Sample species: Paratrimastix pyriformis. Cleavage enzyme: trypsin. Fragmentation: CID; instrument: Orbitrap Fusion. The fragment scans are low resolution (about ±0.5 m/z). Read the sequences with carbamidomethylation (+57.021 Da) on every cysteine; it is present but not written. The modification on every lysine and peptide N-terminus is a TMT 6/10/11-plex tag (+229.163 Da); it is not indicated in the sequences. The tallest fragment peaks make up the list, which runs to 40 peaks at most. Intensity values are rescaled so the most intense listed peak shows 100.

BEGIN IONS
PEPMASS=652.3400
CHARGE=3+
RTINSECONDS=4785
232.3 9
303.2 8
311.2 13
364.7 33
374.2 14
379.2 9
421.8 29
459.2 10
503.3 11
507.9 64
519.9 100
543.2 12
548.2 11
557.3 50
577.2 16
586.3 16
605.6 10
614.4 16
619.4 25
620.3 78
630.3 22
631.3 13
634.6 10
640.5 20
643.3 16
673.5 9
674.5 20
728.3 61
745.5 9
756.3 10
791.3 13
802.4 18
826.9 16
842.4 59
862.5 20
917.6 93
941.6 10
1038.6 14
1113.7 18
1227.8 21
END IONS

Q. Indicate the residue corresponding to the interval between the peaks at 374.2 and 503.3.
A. Spacing 129.1 -> glutamate (E), residue mass 129.0.

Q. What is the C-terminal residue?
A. That is arginine (R).

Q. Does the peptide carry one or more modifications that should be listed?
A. No reportable modification.

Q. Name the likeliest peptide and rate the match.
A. ITAASEDPVNPQEAAGR, firm, 99%

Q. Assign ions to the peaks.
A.
ion	m/z
y2+	232.3
y3+	303.2
y7++	364.7
y4+	374.2
y8++	421.8
y5+	503.3
b8++	507.9
y10++	519.9
b9-H2O++	548.2
b9++	557.3
y11++	577.2
b4+	586.3
b10-H2O++	605.6
b10++ or y6-NH3+	614.4
b5+	673.5
y7+	728.3
y15++	756.3
b13++	791.3
b6+	802.4
b14++	826.9
y8+	842.4
b15++	862.5
b7+	917.6
y9+	941.6
y10+	1038.6
b9+	1113.7
b10+	1227.8